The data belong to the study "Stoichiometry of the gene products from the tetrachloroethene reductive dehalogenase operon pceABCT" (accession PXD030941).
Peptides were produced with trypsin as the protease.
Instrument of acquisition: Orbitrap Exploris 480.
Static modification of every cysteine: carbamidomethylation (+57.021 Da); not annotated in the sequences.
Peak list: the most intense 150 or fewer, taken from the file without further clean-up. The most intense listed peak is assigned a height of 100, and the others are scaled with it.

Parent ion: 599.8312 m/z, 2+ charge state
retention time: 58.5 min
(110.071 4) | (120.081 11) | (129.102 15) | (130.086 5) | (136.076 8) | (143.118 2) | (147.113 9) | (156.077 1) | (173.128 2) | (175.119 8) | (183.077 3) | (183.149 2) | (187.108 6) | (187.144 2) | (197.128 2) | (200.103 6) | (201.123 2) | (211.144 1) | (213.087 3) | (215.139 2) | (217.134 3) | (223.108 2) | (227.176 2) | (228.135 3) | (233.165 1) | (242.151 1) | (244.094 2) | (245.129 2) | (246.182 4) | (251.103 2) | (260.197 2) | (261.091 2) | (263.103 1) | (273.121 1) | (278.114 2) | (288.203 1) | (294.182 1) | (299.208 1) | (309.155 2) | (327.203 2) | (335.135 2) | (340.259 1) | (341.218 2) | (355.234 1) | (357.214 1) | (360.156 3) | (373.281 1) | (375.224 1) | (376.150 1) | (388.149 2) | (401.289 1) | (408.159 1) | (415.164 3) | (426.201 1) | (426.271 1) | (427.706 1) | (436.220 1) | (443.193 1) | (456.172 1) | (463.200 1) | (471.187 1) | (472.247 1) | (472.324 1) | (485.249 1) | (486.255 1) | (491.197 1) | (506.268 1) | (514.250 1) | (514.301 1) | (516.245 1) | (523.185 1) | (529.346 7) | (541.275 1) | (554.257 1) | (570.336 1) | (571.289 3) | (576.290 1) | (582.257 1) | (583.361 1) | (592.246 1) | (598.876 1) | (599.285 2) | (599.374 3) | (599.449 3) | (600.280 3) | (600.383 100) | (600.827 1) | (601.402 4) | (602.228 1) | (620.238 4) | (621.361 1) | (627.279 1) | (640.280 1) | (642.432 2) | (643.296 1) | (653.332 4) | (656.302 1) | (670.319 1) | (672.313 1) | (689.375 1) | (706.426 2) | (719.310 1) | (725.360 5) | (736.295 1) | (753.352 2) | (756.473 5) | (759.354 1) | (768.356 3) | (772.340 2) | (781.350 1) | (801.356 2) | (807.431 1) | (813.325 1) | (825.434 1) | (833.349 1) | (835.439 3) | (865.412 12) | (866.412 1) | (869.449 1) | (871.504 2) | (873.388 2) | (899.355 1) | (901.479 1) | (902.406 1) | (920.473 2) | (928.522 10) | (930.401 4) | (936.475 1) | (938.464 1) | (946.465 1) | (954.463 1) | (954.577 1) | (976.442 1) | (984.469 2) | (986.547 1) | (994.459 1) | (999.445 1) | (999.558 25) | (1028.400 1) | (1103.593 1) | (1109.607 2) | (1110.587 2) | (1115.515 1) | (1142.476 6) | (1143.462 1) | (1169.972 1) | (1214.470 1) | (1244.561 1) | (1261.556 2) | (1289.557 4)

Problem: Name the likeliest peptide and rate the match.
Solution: AQAGDNIGALLR, high, 99%

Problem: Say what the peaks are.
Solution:
y1	175.119
y2	288.203
y3	401.289
y4	472.324
y5	529.346
y6	642.432
y7	756.473
y8	871.504
y9	928.522
y10	999.558
b2	200.103
b5	443.193
b7	670.319
y11-H2O	1109.607
y11-NH3	1110.587
b2-NH3	183.077
b9-NH3	781.350
int IGA	242.151
int AGD	244.094
int IGAL	355.234

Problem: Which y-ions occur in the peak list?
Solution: y1, y2, y3, y4, y5, y6, y7, y8, y9 and y10.

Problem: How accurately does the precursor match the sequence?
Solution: Error in ppm: +1.1 (calculated m/z 599.8306).

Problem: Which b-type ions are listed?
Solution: b2, b5 and b7.